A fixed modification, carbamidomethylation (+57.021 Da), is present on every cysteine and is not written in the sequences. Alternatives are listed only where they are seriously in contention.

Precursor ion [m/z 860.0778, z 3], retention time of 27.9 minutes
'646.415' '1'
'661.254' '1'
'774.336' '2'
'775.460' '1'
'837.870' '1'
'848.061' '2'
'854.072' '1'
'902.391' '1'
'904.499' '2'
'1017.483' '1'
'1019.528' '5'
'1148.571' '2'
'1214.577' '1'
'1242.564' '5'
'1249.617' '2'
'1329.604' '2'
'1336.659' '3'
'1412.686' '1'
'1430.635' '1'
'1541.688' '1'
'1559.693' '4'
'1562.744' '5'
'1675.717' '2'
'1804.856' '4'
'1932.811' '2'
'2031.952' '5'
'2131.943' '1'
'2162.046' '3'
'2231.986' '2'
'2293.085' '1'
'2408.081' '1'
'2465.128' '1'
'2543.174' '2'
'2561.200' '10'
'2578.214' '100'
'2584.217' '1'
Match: LGDMEDIKNPESTEDEESIVTVK
Reliability: 0.99
Other possibilities: none
Modified residues: none
Elemental formula: C107H176N26O45S
Monoisotopic mass: 2577.2004 Da
Backbone bonds with an ion: 15 of 22
Neutral mass: 2577.212 Da
Annotated peaks: {"y6": 646.415, "b6": 661.254, "b7": 774.336, "y7": 775.460, "b15^2": 837.870, "precursor-H2O^3": 854.072, "b16^2": 902.391, "y8": 904.499, "y9": 1019.528, "y10": 1148.571, "a11": 1214.577, "b11": 1242.564, "y11": 1249.617, "b12": 1329.604, "y12": 1336.659, "b13": 1430.635, "b14-H2O": 1541.688, "b14": 1559.693, "y14": 1562.744, "b17": 1932.811, "y19": 2162.046, "b20": 2231.986, "y20": 2293.085, "y21": 2408.081, "y22": 2465.128, "precursor": 2578.214}

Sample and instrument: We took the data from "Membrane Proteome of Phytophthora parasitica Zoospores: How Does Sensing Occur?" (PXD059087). The specimen is from Phytophthora nicotianae. Digestion protease: trypsin. Data were collected on timsTOF Pro.